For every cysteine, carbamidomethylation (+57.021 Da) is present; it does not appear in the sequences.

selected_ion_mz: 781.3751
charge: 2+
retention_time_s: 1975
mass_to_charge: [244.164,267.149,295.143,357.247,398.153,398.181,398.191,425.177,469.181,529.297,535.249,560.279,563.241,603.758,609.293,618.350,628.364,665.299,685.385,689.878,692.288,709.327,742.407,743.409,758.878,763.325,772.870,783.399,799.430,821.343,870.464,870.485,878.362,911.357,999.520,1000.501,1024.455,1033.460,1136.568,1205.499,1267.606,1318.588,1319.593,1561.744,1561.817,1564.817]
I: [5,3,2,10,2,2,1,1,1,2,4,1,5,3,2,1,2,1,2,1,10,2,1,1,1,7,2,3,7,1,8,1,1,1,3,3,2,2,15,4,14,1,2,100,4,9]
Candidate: FFMHEAGGGVGDLPK
Probability correct: 99%
Modified residues: none
Chemical formula: C71H104N18O20S
Matched intensity: 82%
Cleavages seen: 11 of 14
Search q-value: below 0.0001
Measured neutral mass: 1560.736 Da
Ion assignments:
y2+: 244.164
y3+: 357.247
y5+: 529.297
y6+: 628.364
y7+: 685.385
y8+: 742.407
y9+: 799.430
y10+: 870.464
y12+: 1136.568
y13+: 1267.606
b2+: 295.143
b4+: 563.241
b5+: 692.288
b6+: 763.325
b10+: 1033.460
b12+: 1205.499
b13+: 1318.588
y12-NH3++: 560.279
a2+: 267.149
a3+: 398.191
a4+: 535.249
p-NH3++: 772.870
p+: 1561.744
b13+ iso1: 1319.593

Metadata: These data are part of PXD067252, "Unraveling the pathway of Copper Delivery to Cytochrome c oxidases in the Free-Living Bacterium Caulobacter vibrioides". Species sampled: Caulobacter vibrioides NA1000. Sample conditions: strain: NA1000; material: whole cells. Protein cleavage by trypsin. Instrument used: timsTOF Pro.